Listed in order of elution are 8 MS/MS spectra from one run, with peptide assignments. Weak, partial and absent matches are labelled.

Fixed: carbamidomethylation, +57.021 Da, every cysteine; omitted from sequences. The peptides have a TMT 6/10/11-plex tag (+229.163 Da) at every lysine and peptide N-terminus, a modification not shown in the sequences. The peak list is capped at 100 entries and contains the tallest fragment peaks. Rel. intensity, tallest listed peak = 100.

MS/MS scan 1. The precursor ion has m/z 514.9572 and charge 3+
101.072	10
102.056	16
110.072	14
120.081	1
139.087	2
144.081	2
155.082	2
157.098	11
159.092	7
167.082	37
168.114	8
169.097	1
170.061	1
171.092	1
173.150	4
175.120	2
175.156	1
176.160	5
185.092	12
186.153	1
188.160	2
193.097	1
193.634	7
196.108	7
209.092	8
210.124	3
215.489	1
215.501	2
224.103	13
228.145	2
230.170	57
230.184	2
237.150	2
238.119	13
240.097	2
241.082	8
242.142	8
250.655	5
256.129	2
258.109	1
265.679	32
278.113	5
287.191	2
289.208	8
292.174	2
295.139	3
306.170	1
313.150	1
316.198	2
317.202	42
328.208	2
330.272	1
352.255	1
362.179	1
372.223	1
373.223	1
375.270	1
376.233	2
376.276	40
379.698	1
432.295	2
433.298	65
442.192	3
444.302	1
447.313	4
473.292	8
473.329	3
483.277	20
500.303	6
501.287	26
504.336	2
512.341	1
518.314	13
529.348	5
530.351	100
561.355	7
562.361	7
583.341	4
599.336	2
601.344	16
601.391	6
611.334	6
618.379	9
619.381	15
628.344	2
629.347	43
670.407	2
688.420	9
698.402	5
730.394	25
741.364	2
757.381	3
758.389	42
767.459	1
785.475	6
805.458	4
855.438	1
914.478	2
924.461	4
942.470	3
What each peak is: 376.276 is y1+ +K, 433.298 is y2+ +G, 530.351 is y3+ +P, 265.679 is y3++, 601.391 is y4+ +A, 688.420 is y5+ +S, 785.475 is y6+ +P, 317.202 is b1+ +S, 501.287 is b3+ +PS, 629.347 is b4+ +Q, 758.389 is b5+ +E, 855.438 is b6+ +P, 942.470 is b7+ +S, 512.341 is y3-H2O+, 670.407 is y5-H2O+, 767.459 is y6-H2O+, 483.277 is b3-H2O+, 611.334 is b4-H2O+, 741.364 is b5-NH3+, 924.461 is b7-H2O+, 289.208 is a1+, 473.292 is a3+, 730.394 is a5+, 914.478 is a7+, 155.082 is int(PG), 157.098 is int(PS-CO), 167.082 is int(PS-H2O), 169.097 is int(AP), 185.092 is int(PS), 238.119 is int(PSA-H2O), 240.097 is int(QE-H2O), 256.129 is int(PSA), 258.109 is int(QE), 295.139 is int(PSQ-H2O), 313.150 is int(PSQ), 442.192 is int(PSQE), 101.072 is immonium Q, 102.056 is immonium E, 230.170 is intact tag
Likeliest peptide: SPSQEPSAPGK
Certainty: 99%
Modifications: only the fixed ones | Precursor mass error: +2.8 ppm

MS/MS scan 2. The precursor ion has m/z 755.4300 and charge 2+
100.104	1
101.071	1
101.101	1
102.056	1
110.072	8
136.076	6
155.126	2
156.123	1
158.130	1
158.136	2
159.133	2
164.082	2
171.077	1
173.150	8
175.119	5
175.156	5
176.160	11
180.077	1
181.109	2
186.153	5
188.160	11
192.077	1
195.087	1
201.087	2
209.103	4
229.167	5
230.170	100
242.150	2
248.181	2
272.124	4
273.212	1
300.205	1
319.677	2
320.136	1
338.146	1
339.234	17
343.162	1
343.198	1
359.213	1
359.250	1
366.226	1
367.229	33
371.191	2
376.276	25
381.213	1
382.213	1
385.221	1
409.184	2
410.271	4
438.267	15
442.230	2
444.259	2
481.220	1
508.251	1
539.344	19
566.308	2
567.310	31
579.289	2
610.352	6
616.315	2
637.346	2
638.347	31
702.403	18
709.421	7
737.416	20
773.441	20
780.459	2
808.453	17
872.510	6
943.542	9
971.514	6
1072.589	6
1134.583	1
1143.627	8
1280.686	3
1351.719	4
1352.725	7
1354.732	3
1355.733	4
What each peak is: 376.276 is y1+ +K, 539.344 is y2+ +Y, 702.403 is y3+ +Y, 773.441 is y4+ +A, 872.510 is y5+ +V, 943.542 is y6+ +A, 1072.589 is y7+ +E, 1143.627 is y8+ +A, 367.229 is b1+ +H, 438.267 is b2+ +A, 567.310 is b3+ +E, 638.347 is b4+ +A, 319.677 is b4++, 737.416 is b5+ +V, 808.453 is b6+ +A, 971.514 is b7+ +Y, 1134.583 is b8+ +Y, 359.250 is y1-NH3+, 339.234 is a1+, 410.271 is a2+, 610.352 is a4+, 709.421 is a5+, 780.459 is a6+, 201.087 is int(AE), 242.150 is int(AVA), 272.124 is int(AEA), 371.191 is int(AEAV), 102.056 is immonium E, 110.072 is immonium H, 136.076 is immonium Y, 230.170 is intact tag
Likeliest peptide: HAEAVAYYK
Certainty: 99%
Modifications: only the fixed ones | Precursor mass error: +4.1 ppm

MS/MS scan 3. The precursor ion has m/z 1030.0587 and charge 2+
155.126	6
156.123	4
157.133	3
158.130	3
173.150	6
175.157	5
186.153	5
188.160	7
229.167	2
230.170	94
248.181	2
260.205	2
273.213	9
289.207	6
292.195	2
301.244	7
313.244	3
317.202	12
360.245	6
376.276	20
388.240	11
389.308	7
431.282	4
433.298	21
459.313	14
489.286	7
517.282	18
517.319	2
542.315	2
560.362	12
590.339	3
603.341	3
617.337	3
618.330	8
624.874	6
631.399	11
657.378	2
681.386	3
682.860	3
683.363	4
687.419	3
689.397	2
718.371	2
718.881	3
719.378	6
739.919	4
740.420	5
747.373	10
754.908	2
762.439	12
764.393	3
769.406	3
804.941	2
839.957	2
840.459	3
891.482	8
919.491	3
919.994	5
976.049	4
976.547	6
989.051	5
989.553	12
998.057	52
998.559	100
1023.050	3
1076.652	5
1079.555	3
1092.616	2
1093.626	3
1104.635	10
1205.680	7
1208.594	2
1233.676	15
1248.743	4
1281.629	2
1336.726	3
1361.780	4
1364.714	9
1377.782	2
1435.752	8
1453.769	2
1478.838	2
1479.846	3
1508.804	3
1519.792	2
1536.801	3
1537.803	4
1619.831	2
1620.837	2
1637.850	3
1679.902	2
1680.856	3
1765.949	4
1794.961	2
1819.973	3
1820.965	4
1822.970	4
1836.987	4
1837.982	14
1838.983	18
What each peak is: 376.276 is y1+ +K, 317.202 is b1+ +S, 388.240 is b2+ +A, 517.282 is b3+ +E, 618.330 is b4+ +T, 747.373 is b5+ +E, 1104.635 is b6+ +K, 1233.676 is b7+ +E, 617.337 is b7++, 1364.714 is b8+ +M, 682.860 is b8++, 1435.752 is b9+ +A, 1536.801 is b10+ +T, 459.313 is y2-CH4SO+, 560.362 is y3-CH4SO+, 631.399 is y4-CH4SO+, 762.439 is y5-CH4SO+, 891.482 is y6-CH4SO+, 1248.743 is y7-CH4SO+, 1377.782 is y8-CH4SO+, 1478.838 is y9-CH4SO+, 1619.831 is b11-CH4SO+, 289.207 is a1+, 360.245 is a2+, 489.286 is a3+, 590.339 is a4+, 719.378 is a5+, 1205.680 is a7+, 1336.726 is a8+, 1508.804 is a10+, 998.057 is parent-CH4SO++, 230.170 is intact tag, 683.363 is b8++ isotope, 998.559 is parent-CH4SO++ isotope, 1479.846 is y9-CH4SO+ isotope, 1537.803 is b10+ isotope, 1620.837 is b11-CH4SO+ isotope
Likeliest peptide: SAETEKEMATM(ox)K
Certainty: 99%
Modifications: oxidation on M11 | Precursor mass error: +4.0 ppm

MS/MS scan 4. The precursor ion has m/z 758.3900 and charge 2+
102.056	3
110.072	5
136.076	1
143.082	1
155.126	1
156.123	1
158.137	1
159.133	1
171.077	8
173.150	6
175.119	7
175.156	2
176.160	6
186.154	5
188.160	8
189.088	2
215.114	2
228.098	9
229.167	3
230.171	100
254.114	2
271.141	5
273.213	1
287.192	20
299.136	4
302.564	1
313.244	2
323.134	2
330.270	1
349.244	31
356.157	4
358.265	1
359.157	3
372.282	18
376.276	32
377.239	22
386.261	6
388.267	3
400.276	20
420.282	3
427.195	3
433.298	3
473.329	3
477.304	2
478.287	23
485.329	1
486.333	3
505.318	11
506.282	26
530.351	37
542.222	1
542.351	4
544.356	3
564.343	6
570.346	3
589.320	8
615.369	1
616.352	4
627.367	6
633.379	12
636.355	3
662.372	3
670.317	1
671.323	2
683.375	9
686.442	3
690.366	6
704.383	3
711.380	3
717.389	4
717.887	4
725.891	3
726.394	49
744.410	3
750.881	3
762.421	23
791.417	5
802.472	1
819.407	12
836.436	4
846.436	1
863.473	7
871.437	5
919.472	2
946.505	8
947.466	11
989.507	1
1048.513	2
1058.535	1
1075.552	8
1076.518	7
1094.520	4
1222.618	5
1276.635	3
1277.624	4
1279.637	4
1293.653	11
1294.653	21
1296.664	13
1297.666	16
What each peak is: 376.276 is y1+ +K, 505.318 is y2+ +E, 633.379 is y3+ +Q, 762.421 is y4+ +E, 863.473 is y5+ +T, 377.239 is b1+ +F, 506.282 is b2+ +E, 358.265 is y1-H2O+, 615.369 is y3-H2O+, 616.352 is y3-NH3+, 744.410 is y4-H2O+, 846.436 is y5-NH3+, 946.505 is y6-CH4SO+, 1075.552 is y7-CH4SO+, 589.320 is b3-CH4SO+, 690.366 is b4-CH4SO+, 819.407 is b5-CH4SO+, 947.466 is b6-CH4SO+, 1076.518 is b7-CH4SO+, 349.244 is a1+, 478.287 is a2+, 726.394 is parent-CH4SO++, 359.157 is int(TEQ), 102.056 is immonium E, 230.171 is intact tag
Likeliest peptide: FEM(ox)TEQEK
Certainty: 90%
Modifications: oxidation on M3 | Precursor mass error: -2.5 ppm

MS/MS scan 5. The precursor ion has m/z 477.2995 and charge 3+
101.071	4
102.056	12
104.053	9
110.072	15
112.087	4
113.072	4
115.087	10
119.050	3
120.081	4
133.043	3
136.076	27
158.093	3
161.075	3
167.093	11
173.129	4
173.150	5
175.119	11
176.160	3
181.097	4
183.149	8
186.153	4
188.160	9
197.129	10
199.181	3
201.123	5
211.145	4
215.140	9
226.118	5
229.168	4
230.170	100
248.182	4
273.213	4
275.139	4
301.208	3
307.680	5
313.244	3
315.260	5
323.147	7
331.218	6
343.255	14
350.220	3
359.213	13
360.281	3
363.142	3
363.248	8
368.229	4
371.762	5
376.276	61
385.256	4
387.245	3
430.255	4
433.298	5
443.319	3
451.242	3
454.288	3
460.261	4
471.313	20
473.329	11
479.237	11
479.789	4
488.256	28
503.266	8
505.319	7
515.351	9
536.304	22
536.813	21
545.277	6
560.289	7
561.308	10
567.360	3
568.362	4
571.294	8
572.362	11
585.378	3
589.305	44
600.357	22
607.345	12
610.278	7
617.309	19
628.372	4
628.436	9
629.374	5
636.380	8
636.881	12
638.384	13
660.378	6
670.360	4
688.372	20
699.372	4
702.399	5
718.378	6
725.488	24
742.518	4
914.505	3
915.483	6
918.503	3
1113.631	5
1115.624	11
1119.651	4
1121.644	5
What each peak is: 376.276 is y1+ +K, 742.518 is y4+ +PLR, 371.762 is y4++, 359.213 is b1+ +E, 488.256 is b2+ +E, 589.305 is b3+ +T, 688.372 is b4+ +V, 515.351 is y2-NH3+, 628.436 is y3-NH3+, 725.488 is y4-NH3+, 363.248 is y4-NH3++, 571.294 is b3-H2O+, 670.360 is b4-H2O+, 331.218 is a1+, 460.261 is a2+, 561.308 is a3+, 660.378 is a4+, 102.056 is immonium E, 112.087 is immonium R-NH3, 230.170 is intact tag
Likeliest peptide: EETVPLRK
Certainty: 98%
Modifications: only the fixed ones | Precursor mass error: +4.2 ppm

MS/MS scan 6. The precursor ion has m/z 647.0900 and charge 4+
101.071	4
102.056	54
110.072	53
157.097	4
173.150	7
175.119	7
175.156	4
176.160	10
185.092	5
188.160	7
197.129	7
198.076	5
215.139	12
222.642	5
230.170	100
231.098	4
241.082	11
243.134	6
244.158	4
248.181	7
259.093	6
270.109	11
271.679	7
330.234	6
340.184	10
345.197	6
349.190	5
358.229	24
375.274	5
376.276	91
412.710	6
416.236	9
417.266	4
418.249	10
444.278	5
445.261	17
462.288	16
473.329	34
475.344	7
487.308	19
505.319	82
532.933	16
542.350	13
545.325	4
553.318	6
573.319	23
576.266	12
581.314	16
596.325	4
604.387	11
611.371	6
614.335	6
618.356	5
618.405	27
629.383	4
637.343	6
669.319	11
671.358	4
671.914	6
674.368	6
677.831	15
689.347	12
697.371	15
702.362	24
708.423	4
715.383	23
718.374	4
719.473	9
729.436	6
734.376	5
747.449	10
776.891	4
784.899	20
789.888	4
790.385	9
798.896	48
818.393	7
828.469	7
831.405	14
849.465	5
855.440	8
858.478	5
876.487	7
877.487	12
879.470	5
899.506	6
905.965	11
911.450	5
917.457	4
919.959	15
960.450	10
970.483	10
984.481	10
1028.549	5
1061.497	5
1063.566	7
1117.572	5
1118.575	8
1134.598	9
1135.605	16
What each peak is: 376.276 is y1+ +K, 505.319 is y2+ +E, 618.405 is y3+ +L, 747.449 is y4+ +E, 876.487 is y5+ +E, 358.229 is b1+ +Q, 445.261 is b2+ +S, 573.319 is b3+ +Q, 702.362 is b4+ +E, 831.405 is b5+ +E, 960.450 is b6+ +E, 1061.497 is b7+ +T, 677.831 is b9++ +HR, 734.376 is b10++ +L, 798.896 is b11++ +E, 532.933 is b11+++, 855.440 is b12++ +I, 919.959 is b13++ +E, 984.481 is b14++ +E, 487.308 is y2-H2O+, 244.158 is y2-H2O++, 729.436 is y4-H2O+, 858.478 is y5-H2O+, 669.319 is b9-NH3++, 789.888 is b11-H2O++, 790.385 is b11-NH3++, 911.450 is b13-NH3++, 330.234 is a1+, 417.266 is a2+, 545.325 is a3+, 674.368 is a4+, 215.139 is int(LE-CO), 231.098 is int(ET), 241.082 is int(EE-H2O), 243.134 is int(LE), 259.093 is int(EE), 101.071 is immonium Q, 102.056 is immonium E, 110.072 is immonium H, 230.170 is intact tag
Likeliest peptide: QSQEEETHRLEIEELEK
Certainty: 90%
Modifications: only the fixed ones | Precursor mass error: -3.0 ppm
Probable co-eluting peptide: WGTDEVK (2+), giving 475.344 is y2+, 604.387 is y3+, 689.347 is b4+, 818.393 is b5+, 877.487 is y6+, 917.457 is b6+

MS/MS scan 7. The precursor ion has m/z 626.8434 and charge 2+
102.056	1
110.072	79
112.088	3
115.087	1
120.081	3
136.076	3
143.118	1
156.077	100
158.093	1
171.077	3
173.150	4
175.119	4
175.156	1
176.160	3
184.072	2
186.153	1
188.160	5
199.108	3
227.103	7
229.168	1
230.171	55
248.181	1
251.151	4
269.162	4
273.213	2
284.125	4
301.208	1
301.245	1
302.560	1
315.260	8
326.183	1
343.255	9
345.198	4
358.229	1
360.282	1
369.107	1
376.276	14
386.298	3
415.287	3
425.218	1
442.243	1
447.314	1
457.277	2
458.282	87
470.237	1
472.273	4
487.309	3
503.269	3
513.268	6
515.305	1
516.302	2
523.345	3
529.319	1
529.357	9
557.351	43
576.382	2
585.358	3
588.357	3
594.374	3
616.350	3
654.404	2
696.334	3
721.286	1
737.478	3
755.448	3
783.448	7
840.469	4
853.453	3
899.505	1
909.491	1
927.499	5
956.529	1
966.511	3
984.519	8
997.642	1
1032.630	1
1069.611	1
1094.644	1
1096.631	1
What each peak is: 156.077 is y1+ +H, 269.162 is y2+ +L, 326.183 is y3+ +G, 470.237 is y5+ +GS, 696.334 is y7+ +PE, 343.255 is b1+ +L, 458.282 is b2+ +D, 557.351 is b3+ +V, 654.404 is b4+ +P, 783.448 is b5+ +E, 840.469 is b6+ +G, 927.499 is b7+ +S, 984.519 is b8+ +G, 251.151 is y2-H2O+, 909.491 is b7-H2O+, 966.511 is b8-H2O+, 315.260 is a1+, 529.357 is a3+, 755.448 is a5+, 899.505 is a7+, 956.529 is a8+, 199.108 is int(PE-CO), 227.103 is int(PE), 284.125 is int(PEG), 102.056 is immonium E, 110.072 is immonium H, 230.171 is intact tag
Likeliest peptide: LDVPEGSGLH
Certainty: 99%
Modifications: only the fixed ones | Precursor mass error: +4.8 ppm

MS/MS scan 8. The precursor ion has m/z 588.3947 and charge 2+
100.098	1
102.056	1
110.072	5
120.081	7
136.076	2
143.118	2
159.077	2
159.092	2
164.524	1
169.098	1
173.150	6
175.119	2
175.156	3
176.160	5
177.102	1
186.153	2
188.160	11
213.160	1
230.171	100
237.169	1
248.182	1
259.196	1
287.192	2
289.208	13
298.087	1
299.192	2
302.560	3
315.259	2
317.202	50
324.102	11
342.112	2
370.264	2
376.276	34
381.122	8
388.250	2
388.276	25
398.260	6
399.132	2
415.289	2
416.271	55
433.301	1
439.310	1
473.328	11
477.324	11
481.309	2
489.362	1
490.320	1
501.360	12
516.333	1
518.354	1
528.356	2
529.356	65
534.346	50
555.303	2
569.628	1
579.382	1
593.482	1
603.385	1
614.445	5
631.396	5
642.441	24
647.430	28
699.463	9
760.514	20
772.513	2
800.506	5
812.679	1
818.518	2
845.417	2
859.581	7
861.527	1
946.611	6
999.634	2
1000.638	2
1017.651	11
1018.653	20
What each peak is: 376.276 is y1+ +K, 477.324 is y2+ +T, 534.346 is y3+ +G, 647.430 is y4+ +I, 760.514 is y5+ +L, 859.581 is y6+ +V, 317.202 is b1+ +S, 416.271 is b2+ +V, 529.356 is b3+ +L, 642.441 is b4+ +I, 699.463 is b5+ +G, 800.506 is b6+ +T, 516.333 is y3-H2O+, 398.260 is b2-H2O+, 289.208 is a1+, 388.276 is a2+, 501.360 is a3+, 614.445 is a4+, 772.513 is a6+, 579.382 is parent-H2O++, 159.077 is int(GT), 213.160 is int(VL), 230.171 is intact tag
Likeliest peptide: SVLIGTK
Certainty: 50%
Next best: SVLLGTK (prob. 50%)

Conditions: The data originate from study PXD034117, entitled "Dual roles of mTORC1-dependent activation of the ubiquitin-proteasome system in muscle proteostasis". The material is from Mus musculus. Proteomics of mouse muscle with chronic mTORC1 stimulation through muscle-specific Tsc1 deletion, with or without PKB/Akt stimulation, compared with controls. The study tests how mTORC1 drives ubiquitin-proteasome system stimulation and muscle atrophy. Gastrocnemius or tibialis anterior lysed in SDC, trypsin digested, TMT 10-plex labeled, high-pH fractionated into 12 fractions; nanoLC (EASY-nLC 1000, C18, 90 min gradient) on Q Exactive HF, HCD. Sample details: material: skeletal muscle. The digesting enzyme was trypsin. The data come from Q Exactive HF.